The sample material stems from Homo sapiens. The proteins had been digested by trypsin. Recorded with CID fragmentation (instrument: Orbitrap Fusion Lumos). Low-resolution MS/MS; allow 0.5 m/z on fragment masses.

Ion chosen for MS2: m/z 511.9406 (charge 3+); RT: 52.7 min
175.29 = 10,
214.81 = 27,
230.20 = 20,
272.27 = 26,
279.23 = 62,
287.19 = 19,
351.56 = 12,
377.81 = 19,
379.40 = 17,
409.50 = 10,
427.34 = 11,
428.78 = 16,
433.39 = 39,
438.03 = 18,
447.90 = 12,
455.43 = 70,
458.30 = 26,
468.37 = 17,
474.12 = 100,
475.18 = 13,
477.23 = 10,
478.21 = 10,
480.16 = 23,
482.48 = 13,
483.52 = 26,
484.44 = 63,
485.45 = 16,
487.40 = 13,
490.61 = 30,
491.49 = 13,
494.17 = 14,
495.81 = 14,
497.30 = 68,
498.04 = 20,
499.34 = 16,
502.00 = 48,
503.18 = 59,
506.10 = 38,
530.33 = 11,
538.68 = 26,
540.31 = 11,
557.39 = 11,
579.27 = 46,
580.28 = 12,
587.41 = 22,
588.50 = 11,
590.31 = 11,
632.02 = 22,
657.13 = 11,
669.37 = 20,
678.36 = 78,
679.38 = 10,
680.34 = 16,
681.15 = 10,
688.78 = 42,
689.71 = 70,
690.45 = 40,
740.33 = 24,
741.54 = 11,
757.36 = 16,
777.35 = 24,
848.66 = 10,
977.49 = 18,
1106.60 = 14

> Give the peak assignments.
[(272.27, "y2"), (214.81, "y3^2"), (557.39, "y4"), (279.23, "y4^2"), (757.36, "y6"), (379.40, "y6^2"), (428.78, "y7^2"), (478.21, "y8^2"), (480.16, "b2"), (579.27, "b3"), (678.36, "b4"), (777.35, "b5"), (977.49, "b7"), (1106.60, "b8"), (632.02, "b9^2"), (680.34, "b10^2"), (540.31, "y4-NH3"), (669.37, "y5-NH3"), (740.33, "y6-NH3"), (506.10, "parent-H2O^3"), (580.28, "b3 13C"), (679.38, "b4 13C")]

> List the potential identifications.
(tmt)-TC(mmts)VVVAEERPR (firm)

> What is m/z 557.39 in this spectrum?
At m/z 557.39 the ion is y4, which denotes the last 4 residues (ERPR), charge 1+.

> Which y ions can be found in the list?
y2, y3, y4, y6, y7 and y8.

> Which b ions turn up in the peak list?
b2, b3, b4, b5, b7, b8, b9 and b10.